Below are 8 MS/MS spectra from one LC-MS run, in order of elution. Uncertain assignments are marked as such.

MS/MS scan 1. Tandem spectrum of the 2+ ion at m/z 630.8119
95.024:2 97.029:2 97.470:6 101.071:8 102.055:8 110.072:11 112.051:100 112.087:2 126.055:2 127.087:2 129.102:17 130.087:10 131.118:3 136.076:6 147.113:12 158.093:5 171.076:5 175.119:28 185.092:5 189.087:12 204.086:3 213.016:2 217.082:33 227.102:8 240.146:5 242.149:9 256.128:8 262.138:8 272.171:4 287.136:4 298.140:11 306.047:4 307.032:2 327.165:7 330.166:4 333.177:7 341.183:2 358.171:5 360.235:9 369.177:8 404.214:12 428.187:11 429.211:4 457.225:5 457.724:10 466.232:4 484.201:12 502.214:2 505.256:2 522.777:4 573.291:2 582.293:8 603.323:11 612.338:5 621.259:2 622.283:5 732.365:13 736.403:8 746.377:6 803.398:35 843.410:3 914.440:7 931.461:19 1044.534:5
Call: SEIQAEQD[Carbamidomethyl]RK
How sure: 0.35
Not ruled out: none
Assignments:
Imm-Q 101.071
Imm-E 102.055
Imm-R-NH3 112.087
y1-H2O 129.102
y1-NH3 130.087
y1 147.113
a2 189.087
b2 217.082
b3 330.166
y5-NH3^2 358.171
y7-H2O^2 457.225
y7-NH3^2 457.724
y7^2 466.232
y8^2 522.777
y4 603.323
y5 732.365
y6 803.398
y7-NH3 914.440
y7 931.461
y8 1044.534

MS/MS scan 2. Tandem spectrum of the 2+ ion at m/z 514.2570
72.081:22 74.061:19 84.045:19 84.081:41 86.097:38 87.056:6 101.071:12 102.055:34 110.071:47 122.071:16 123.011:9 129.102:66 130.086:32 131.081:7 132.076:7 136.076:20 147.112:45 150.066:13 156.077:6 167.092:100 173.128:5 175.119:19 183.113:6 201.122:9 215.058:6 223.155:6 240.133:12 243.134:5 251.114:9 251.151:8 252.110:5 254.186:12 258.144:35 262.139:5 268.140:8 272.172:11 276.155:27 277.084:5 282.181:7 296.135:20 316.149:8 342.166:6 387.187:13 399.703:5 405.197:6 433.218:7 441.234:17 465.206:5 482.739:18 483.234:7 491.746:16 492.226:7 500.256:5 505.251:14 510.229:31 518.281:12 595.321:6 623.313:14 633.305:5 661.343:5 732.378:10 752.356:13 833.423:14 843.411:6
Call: [Carbamidomethyl]-HTVDIEEK
How sure: 0.60
Not ruled out: H[Carbamidomethyl]TVDIEEK - 0.30
These differ only in where the modification sits.
Assignments for the first candidate:
Imm-V 72.081
Imm-T 74.061
Imm-E-H2O 84.045
Imm-K-NH3 84.081
Imm-L/I 86.097
Imm-E 102.055
Imm-H 110.071
y1-H2O 129.102
y1-NH3 130.086
y1 147.112
a1 167.092
internal TV-CO 173.128
internal TV-H2O 183.113
internal TV 201.122
internal IE 243.134
y2-H2O 258.144
a2 268.140
y2 276.155
b2 296.135
internal TVD 316.149
y3-H2O 387.187
y3 405.197
p-H2O^2 505.251
b4 510.229
y4 518.281
a5 595.321
b5 623.313
y5 633.305
y6 732.378
b6 752.356
y7 833.423

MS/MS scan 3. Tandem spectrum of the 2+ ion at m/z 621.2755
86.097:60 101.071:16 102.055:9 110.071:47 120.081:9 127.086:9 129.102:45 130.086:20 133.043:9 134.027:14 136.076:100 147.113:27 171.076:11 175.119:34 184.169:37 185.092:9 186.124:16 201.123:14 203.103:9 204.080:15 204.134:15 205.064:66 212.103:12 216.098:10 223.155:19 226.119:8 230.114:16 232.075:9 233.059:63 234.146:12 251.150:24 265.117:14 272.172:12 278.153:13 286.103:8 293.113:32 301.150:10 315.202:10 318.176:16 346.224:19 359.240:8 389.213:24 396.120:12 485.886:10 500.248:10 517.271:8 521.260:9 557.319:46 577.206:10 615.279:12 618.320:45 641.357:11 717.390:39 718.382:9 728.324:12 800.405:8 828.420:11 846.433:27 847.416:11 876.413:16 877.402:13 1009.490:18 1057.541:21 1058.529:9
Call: unassigned

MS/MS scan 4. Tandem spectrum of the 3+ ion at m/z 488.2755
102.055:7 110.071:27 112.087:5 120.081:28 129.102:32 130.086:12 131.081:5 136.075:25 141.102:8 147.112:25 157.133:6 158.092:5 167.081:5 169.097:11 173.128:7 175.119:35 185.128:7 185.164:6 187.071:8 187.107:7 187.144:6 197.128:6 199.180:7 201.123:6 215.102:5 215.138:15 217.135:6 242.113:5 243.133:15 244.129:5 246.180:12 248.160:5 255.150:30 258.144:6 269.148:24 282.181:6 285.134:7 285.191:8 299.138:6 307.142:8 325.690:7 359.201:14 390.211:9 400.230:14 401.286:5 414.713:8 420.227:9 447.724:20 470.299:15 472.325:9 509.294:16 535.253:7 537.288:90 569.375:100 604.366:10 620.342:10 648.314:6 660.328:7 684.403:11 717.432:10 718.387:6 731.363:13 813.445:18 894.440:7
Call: [Carbamidomethyl]-RVSHIEDPALIR
How sure: 0.70
Not ruled out: none
Assignments:
Imm-E 102.055
Imm-H 110.071
Imm-R-NH3 112.087
internal PA-CO 141.102
internal AL-CO 157.133
y1-NH3 158.092
internal PA 169.097
y1 175.119
internal AL 185.128
internal VS 187.107
internal IE-CO 215.138
internal IE 243.133
b4^2 269.148
internal PAL 282.181
y5^2 285.191
b5^2 325.690
b6^2 390.211
b3 400.230
y3 401.286
b7^2 447.724
y4 472.325
a4 509.294
b4 537.288
y5 569.375
y6 684.403
y7 813.445
b7 894.440

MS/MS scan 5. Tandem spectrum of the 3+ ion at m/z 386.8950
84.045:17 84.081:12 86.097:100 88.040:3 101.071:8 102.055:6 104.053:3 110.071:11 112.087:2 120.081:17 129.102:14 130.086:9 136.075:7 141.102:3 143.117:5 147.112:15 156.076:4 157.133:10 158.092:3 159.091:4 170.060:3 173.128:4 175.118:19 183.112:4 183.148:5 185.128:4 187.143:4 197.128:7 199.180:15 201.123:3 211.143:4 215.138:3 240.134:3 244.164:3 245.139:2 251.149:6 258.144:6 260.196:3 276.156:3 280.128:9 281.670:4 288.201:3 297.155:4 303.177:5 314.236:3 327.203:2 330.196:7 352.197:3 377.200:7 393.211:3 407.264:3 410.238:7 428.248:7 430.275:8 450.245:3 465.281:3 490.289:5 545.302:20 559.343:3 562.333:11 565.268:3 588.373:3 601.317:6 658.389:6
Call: EK[Carbamidomethyl]LLQLTEK
How sure: 0.35
Not ruled out: [Carbamidomethyl]-EKLLQLTEK - 0.35
These differ only in where the modification sits.
Assignments for the first candidate:
Imm-E-H2O 84.045
Imm-K-NH3 84.081
Imm-L/I 86.097
Imm-Q 101.071
a1 102.055
y1-H2O 129.102
y1-NH3 130.086
y1 147.112
y2-H2O 258.144
y2 276.156
b2-H2O 297.155
y3 377.200
b3-H2O 410.238
b3 428.248
y4 490.289
y5-NH3 601.317

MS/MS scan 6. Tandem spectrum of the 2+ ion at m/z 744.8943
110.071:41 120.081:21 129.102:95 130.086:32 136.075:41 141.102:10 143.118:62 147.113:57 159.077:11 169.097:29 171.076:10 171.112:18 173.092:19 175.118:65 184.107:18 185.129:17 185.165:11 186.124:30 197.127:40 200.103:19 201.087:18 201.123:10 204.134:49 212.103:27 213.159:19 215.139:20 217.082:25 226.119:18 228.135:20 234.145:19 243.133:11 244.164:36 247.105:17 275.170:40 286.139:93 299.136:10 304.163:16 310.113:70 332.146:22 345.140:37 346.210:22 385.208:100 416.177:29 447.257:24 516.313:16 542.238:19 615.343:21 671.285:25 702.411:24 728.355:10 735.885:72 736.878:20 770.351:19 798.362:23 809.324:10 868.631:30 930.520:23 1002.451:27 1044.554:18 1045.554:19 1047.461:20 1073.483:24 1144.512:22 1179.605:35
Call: QMK[Carbamidomethyl]NEVAALTAAGK
How sure: 0.75
Not ruled out: none
Assignments:
y1-H2O 129.102
y1-NH3 130.086
y1 147.113
y2-H2O 186.124
internal AAG 200.103
y2 204.134
y3 275.170
y4 346.210
y5 447.257
b4-NH3 542.238
y12^2 615.343
b5-NH3 671.285
y8 702.411
p-H2O^2 735.885
b6-NH3 770.351
y10 930.520
y11 1044.554
y11 iso1 1045.554

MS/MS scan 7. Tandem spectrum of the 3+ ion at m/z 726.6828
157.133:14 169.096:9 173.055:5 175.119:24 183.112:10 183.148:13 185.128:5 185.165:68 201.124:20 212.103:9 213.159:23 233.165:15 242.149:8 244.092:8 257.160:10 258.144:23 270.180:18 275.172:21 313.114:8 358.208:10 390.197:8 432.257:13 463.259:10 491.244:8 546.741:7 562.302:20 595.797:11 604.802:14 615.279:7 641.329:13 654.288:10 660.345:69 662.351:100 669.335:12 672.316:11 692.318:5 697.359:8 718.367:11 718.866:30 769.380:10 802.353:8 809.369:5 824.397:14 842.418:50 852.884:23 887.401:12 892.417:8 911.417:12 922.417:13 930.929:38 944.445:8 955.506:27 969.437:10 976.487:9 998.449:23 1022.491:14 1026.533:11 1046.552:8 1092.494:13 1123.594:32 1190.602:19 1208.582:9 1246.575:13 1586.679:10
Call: VIGVSSFH[Carbamidomethyl]AMAEQC[Carbamidomethyl]ITDQK
How sure: 0.35
Not ruled out: none
Assignments:
a2 185.165
b2 213.159
y2-H2O 257.160
y2-NH3 258.144
b3 270.180
y2 275.172
y3 390.197
y4 491.244
y7 892.417
y9 1092.494

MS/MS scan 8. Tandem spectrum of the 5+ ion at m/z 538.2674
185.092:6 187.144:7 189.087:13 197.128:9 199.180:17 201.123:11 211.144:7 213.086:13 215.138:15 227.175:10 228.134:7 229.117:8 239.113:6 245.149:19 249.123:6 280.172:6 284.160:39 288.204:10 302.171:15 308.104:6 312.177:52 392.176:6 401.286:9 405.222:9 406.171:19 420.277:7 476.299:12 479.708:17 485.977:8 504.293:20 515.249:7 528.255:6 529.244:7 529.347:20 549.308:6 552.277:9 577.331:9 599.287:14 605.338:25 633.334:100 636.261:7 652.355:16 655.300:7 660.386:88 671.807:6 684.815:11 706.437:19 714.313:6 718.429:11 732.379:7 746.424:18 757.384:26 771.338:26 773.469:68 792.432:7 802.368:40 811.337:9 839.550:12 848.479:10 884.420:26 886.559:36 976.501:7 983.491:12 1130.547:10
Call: RFTVELPDC[Carbamidomethyl]SLTHFVLGDATDHR at M+1
How sure: 0.99
Not ruled out: none
Modified residues: carbamidomethylation on C9
Elemental formula: C117H180N34O37S
Protein match: UMP-CMP kinase 2, mitochondrial (Cmpk2, Q3U5Q7)
Protein's organism: Mus musculus
Assignments:
internal SLT-H2O 284.160
internal SLT 302.171
y2 312.177
b3 405.222
a4 476.299
b4 504.293
y4 528.255
y5 599.287
a5 605.338
b5 633.334
y6 714.313
y13-H2O^2 732.379
b6 746.424
y7 771.338
y8 884.420
y9 983.491
y10 1130.547

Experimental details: Organism: Mus musculus. Experimental condition: genotype: wild type. Cleaved with trypsin. MS/MS on Q Exactive Plus, fragmentation by HCD.